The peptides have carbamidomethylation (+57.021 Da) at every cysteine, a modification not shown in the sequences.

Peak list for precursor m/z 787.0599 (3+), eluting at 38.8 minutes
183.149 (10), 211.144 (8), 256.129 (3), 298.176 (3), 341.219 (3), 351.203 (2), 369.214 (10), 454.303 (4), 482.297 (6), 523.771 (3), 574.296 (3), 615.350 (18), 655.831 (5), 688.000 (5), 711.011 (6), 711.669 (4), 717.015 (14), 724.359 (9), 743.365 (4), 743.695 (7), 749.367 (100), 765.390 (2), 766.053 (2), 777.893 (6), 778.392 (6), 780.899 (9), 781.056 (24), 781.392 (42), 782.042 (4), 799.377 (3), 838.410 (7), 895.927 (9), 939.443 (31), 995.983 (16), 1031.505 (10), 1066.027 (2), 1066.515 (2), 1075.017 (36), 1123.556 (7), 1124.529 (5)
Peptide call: LPSALSDDIHYTPFSSPERAR (0.99)
Modifications: none
Elemental formula: C104H159N29O34
Calculated mass: 2358.1604 Da
Precursor mass error: -1.1 ppm
Observed mass: 2358.158 Da
Ions assigned: 523.771 (y9^2) | 574.296 (y10^2 +T) | 655.831 (y11^2 +Y) | 724.359 (y12^2 +H) | 780.899 (y13^2 +I) | 838.410 (y14^2 +D) | 895.927 (y15^2 +D) | 939.443 (y16^2 +S) | 995.983 (y17^2 +L) | 1031.505 (y18^2 +A) | 688.000 (y18^3) | 1075.017 (y19^2 +S) | 717.015 (y19^3) | 749.367 (y20^3 +P) | 211.144 (b2 +LP) | 298.176 (b3 +S) | 369.214 (b4 +A) | 482.297 (b5 +L) | 799.377 (b8 +SDD) | 1066.515 (y19-17^2) | 351.203 (b4-18) | 183.149 (a2) | 341.219 (a4) | 454.303 (a5) | 781.056 (precursor-18^3) | 781.392 (precursor-17^3) | 256.129 (internal PSA)

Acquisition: Experimental condition: run type: standard. The spectra were recorded with HCD fragmentation. The sample consists of synthetic peptides.